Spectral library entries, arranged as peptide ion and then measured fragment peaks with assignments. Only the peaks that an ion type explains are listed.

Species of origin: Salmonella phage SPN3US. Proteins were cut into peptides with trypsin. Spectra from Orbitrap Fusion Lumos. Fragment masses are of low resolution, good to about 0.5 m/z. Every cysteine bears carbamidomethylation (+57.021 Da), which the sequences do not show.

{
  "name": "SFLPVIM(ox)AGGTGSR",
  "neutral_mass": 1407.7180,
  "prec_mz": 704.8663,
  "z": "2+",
  "m_z": [1061.53,964.42,865.38,752.29,605.27,587.78,534.26,531.28,433.24,348.26,235.11,207.16,175.26,120.16],
  "relInt": [725,165,443,446,458,141,360,967,170,110,1000,939,207,112],
  "label": ["y11","y10","y9","y8","y7","y12²⁺","y6","y11²⁺","y9²⁺","b3","b2","a2","y1","F immonium"]
}
Estimated probability: 99%

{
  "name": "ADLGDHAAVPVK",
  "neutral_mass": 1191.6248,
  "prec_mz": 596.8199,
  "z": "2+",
  "m_z": [1046.44,893.48,850.34,751.30,680.39,609.06,587.65,584.32,561.35,503.78,447.22,343.29,246.17,169.19,147.13,129.08,110.13],
  "relInt": [176,198,850,468,182,184,338,165,307,657,247,858,193,241,1000,753,438],
  "label": ["b11","y9","b9","b8","b7","b6","precursor-H2O²⁺","y6","y11²⁺","y10²⁺","y9²⁺","y3","y2","b2-H2O","y1","y1-H2O","H immonium"]
}
Estimated probability: 99%

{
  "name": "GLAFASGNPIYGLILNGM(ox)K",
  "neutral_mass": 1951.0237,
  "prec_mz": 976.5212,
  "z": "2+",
  "m_z": [1234.52,1024.41,861.38,804.40,691.36,578.23,465.18,460.26,432.23,389.22,351.16,242.08,171.03,147.18,143.06,136.07,129.11,120.04],
  "relInt": [622,522,612,338,385,582,430,328,416,311,309,868,596,429,335,476,643,1000],
  "label": ["y11","y9","y8","y7","y6","y5","y4","b5","a5","b4","y3","b3","b2","y1","a2","Y immonium","y1-H2O","F immonium"]
}
Estimated probability: 99%

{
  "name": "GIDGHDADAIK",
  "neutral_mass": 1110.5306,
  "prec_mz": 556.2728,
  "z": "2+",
  "m_z": [965.42,941.42,852.38,834.31,826.43,781.26,769.43,632.34,595.25,567.23,547.46,517.36,480.19,471.29,452.20,446.22,413.71,385.19,331.27,286.22,260.18,171.06,147.13,143.14,130.11,129.10,110.09],
  "relInt": [194,498,592,74,206,288,163,235,108,73,177,124,98,576,112,67,267,204,248,70,152,256,639,1000,339,312,71],
  "label": ["b10","y9","b9","b9-H2O","y8","b8","y7","y6","b6","a6","precursor-H2O²⁺","y5","b5","y9²⁺","a5","y4","y8²⁺","y7²⁺","y3","b3","y2","b2","y1","a2","y1-NH3","y1-H2O","H immonium"]
}
Estimated probability: 99%